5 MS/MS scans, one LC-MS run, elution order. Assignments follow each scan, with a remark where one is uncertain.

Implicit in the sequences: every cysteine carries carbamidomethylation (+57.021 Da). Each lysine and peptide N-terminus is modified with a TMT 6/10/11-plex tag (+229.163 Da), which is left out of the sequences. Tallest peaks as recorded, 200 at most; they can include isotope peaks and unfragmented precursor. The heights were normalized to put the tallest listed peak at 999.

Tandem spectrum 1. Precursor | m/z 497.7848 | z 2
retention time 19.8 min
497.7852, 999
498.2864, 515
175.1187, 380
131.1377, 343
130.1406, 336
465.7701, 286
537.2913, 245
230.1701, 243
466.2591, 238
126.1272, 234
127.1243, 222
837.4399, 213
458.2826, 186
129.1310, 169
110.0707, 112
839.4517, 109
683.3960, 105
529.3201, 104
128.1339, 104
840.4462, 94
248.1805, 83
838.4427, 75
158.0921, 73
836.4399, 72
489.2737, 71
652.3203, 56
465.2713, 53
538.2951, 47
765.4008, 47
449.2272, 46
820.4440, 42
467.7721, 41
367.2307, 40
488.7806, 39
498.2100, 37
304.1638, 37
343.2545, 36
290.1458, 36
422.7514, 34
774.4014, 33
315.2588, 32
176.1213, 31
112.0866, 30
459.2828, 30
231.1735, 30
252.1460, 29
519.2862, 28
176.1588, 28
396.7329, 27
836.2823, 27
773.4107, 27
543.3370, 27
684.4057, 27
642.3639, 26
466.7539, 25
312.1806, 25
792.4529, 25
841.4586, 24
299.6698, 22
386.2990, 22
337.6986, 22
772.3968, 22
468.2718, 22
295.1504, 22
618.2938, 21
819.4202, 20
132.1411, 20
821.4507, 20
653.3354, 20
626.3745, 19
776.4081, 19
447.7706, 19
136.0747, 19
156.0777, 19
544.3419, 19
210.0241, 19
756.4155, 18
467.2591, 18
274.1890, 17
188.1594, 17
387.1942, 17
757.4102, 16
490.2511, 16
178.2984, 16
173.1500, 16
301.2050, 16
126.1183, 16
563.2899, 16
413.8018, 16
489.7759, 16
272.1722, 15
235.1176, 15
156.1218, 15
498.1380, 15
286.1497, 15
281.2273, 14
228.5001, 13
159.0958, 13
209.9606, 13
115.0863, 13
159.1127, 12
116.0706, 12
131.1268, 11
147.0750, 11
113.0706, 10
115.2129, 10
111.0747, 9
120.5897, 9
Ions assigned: no ion series assigned
Proposed sequence: unknown

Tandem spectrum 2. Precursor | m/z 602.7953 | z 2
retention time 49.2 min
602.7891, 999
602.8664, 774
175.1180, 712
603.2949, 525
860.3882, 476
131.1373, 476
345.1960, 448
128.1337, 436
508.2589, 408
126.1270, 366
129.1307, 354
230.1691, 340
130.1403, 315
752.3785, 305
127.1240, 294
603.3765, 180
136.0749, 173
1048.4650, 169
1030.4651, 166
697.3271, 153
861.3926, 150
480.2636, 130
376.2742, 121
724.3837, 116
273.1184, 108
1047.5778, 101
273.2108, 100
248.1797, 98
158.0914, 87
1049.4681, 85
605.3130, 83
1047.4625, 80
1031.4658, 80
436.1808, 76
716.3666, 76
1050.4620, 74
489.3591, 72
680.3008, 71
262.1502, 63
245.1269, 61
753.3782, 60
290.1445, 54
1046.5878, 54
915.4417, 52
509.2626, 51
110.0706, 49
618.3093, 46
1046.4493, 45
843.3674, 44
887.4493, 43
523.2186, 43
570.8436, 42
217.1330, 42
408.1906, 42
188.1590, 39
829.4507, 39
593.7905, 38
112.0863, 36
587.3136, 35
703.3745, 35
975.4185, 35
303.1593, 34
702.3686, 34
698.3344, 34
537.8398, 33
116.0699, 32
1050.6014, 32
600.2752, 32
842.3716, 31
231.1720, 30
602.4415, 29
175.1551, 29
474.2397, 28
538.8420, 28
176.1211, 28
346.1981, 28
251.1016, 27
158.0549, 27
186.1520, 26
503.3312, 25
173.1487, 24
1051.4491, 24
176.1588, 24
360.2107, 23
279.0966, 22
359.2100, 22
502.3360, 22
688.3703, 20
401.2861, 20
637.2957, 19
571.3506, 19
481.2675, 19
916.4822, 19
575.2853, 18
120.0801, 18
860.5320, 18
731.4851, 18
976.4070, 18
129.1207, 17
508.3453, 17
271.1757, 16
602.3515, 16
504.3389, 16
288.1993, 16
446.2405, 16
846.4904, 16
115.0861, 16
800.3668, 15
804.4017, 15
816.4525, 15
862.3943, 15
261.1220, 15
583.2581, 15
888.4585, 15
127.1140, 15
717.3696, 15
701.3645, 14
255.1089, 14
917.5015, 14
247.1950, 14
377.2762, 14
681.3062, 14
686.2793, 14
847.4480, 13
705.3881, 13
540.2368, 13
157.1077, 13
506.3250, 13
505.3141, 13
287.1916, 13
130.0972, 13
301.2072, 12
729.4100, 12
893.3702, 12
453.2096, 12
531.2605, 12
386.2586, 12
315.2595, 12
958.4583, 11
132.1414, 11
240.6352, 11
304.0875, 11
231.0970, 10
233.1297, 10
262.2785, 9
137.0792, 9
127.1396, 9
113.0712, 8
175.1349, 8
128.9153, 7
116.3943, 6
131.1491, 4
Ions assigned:
ion	m/z
parent^2	602.7891
y1	175.1180
parent^2 M+1	603.2949
y6	860.3882
reporter ion	131.1373
b1	345.1960
reporter ion	128.1337
b2	508.2589
reporter ion	126.1270
reporter ion	129.1307
whole tag	230.1691
reporter ion	130.1403
b4	752.3785
reporter ion	127.1240
imm Y	136.0749
b6	1030.4651
y5	697.3271
y6 M+1	861.3926
a2	480.2636
a4	724.3837
y2-17	273.1184
y1-17	158.0914
b3	605.3130
b6 M+1	1031.4658
y3-17	436.1808
y5-17	680.3008
internal-PF	245.1269
b4 M+1	753.3782
y2	290.1445
b5	915.4417
b2 M+1	509.2626
y6-17	843.3674
a5	887.4493
internal-PFYD	523.2186
internal-PF-28	217.1330
internal-YPF	408.1906
parent-18^2	593.7905
imm R-17	112.0863
y5 M+1	698.3344
y4	600.2752
y6-18	842.3716
whole tag M+1	231.1720
y1 M+1	176.1211
b1 M+1	346.1981
internal-YD-28	251.1016
internal-YD	279.0966
a2 M+1	481.2675
imm F	120.0801
y6 M+2	862.3943
internal-YP	261.1220
a5 M+1	888.4585
y5-17 M+1	681.3062
y1-18	157.1077
y3	453.2096
reporter ion M+1	132.1414
internal-YP-28	233.1297
imm Y M+1	137.0792
reporter ion	127.1396
reporter ion	131.1491
Proposed sequence: DYPFYDR
Reliability: 99%

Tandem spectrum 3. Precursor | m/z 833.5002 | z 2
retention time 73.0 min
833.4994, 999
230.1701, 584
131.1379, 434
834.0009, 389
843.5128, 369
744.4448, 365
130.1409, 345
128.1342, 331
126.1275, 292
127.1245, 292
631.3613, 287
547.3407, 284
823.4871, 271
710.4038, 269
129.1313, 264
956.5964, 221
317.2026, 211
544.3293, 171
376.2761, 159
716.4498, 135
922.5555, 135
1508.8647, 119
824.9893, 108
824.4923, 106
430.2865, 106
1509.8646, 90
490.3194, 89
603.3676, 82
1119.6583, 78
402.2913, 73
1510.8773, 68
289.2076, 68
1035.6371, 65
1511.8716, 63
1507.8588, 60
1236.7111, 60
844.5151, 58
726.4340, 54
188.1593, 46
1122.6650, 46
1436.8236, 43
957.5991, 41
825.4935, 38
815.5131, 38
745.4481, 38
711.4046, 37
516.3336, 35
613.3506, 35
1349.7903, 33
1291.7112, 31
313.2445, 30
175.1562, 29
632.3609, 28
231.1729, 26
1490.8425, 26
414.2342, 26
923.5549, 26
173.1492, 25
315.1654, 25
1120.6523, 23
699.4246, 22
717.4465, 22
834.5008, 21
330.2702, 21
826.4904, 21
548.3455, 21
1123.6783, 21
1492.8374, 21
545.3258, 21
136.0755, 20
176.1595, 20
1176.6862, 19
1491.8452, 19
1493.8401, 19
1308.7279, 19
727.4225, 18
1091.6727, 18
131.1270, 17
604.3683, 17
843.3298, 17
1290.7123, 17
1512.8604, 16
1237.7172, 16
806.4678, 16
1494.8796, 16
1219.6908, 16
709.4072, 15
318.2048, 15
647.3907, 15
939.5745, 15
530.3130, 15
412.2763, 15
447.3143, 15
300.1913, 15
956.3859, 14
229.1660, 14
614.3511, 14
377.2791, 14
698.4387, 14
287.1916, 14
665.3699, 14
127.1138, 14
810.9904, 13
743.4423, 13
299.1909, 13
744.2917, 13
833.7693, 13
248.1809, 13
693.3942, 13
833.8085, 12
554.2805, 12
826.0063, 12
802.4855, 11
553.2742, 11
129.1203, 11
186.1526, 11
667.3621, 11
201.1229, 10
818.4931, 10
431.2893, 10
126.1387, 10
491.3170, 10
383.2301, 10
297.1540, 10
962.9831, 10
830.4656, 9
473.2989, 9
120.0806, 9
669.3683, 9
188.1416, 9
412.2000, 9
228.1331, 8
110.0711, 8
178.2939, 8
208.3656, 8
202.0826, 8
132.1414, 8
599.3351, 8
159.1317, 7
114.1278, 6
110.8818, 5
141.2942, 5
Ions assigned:
ion	m/z
parent^2	833.4994
whole tag	230.1701
reporter ion	131.1379
parent^2 M+1	834.0009
b6	843.5128
b5	744.4448
reporter ion	130.1409
reporter ion	128.1342
reporter ion	126.1275
reporter ion	127.1245
b4	631.3613
y3	547.3407
y5	823.4871
y4	710.4038
reporter ion	129.1313
b7	956.5964
b1	317.2026
b3	544.3293
y1	376.2761
a5	716.4498
y6	922.5555
y5 M+1	824.4923
b2	430.2865
y2	490.3194
a4	603.3676
b8	1119.6583
a2	402.2913
a1	289.2076
y7	1035.6371
y9	1236.7111
b6 M+1	844.5151
b5-18	726.4340
y8	1122.6650
b7 M+1	957.5991
y5 M+2	825.4935
a6	815.5131
b5 M+1	745.4481
y4 M+1	711.4046
a3	516.3336
b4-18	613.3506
y10	1349.7903
b4 M+1	632.3609
whole tag M+1	231.1729
internal-NSLV	414.2342
y6 M+1	923.5549
internal-LNS	315.1654
b8 M+1	1120.6523
a5 M+1	717.4465
parent^2 M+2	834.5008
y5 M+3	826.4904
y3 M+1	548.3455
y8 M+1	1123.6783
imm Y	136.0755
b9	1176.6862
b5-17	727.4225
a8	1091.6727
a4 M+1	604.3683
b10	1290.7123
y9 M+1	1237.7172
y5-17	806.4678
y9-17	1219.6908
b1 M+1	318.2048
b7-17	939.5745
y3-17	530.3130
b2-18	412.2763
internal-SLV	300.1913
b4-18 M+1	614.3511
y1 M+1	377.2791
internal-SL	201.1229
b2 M+1	431.2893
internal-LNS-18	297.1540
internal-LN	228.1331
internal-NS	202.0826
reporter ion M+1	132.1414
Proposed sequence: SLNSLVLYGNK
Reliability: 99%

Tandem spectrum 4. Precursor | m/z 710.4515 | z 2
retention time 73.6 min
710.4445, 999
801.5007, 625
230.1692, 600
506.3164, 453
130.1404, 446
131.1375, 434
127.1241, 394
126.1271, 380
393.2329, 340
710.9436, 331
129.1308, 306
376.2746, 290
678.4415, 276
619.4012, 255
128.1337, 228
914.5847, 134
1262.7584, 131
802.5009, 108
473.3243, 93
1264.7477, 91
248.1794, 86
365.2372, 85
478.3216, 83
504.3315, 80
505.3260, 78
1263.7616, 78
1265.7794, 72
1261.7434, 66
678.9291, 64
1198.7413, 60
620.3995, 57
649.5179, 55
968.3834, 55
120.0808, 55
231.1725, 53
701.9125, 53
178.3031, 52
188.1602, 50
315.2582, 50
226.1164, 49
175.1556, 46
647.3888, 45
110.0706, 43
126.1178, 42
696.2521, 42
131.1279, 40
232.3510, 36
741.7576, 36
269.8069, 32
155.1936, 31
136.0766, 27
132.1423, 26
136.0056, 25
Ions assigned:
ion	m/z
y5	801.5007
whole tag	230.1692
b2	506.3164
reporter ion	130.1404
reporter ion	131.1375
reporter ion	127.1241
reporter ion	126.1271
b1	393.2329
reporter ion	129.1308
y1	376.2746
b3	619.4012
reporter ion	128.1337
y6	914.5847
y5 M+1	802.5009
a1	365.2372
a2	478.3216
y2	504.3315
b3 M+1	620.3995
whole tag M+1	231.1725
reporter ion	126.1178
imm Y	136.0766
reporter ion M+1	132.1423
Proposed sequence: YIIPSLQK
Reliability: 95%

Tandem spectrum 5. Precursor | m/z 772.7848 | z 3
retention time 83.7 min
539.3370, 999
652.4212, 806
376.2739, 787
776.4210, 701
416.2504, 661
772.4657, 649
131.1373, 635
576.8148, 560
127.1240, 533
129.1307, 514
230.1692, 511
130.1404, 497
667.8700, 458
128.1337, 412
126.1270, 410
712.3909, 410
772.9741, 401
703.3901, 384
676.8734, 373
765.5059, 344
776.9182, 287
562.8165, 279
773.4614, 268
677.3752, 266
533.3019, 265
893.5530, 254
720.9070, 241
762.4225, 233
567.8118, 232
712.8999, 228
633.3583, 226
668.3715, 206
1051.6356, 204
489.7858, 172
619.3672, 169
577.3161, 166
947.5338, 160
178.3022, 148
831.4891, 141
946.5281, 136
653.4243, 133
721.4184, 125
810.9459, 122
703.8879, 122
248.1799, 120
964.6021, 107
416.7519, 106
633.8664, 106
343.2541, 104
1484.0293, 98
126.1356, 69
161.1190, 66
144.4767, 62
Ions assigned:
ion	m/z
y2	539.3370
y3	652.4212
y1	376.2739
b10^2	776.4210
b3^2	416.2504
reporter ion	131.1373
b6^2	576.8148
reporter ion	127.1240
reporter ion	129.1307
whole tag	230.1692
reporter ion	130.1404
b8-18^2	667.8700
reporter ion	128.1337
reporter ion	126.1270
b9^2	712.3909
b9-18^2	703.3901
b8^2	676.8734
y4	765.5059
b10^2 M+1	776.9182
b8^2 M+1	677.3752
b5^2	533.3019
y5	893.5530
b6-18^2	567.8118
b7^2	633.3583
b8-18^2 M+1	668.3715
y7	1051.6356
b4^2	489.7858
b6^2 M+1	577.3161
b3	831.4891
y3 M+1	653.4243
b9-18^2 M+1	703.8879
y6	964.6021
b3^2 M+1	416.7519
reporter ion	126.1356
Proposed sequence: KEDFSSLSAQLLYK
Reliability: 99%

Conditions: The study's record names Homo sapiens and Mus musculus. The sample: method: TMT isobaric labelling, high pH reversed-phase fractionation, nanoLC-MS/MS DDA; fraction: fraction 7. Digest: trypsin. Fragmentation type: HCD.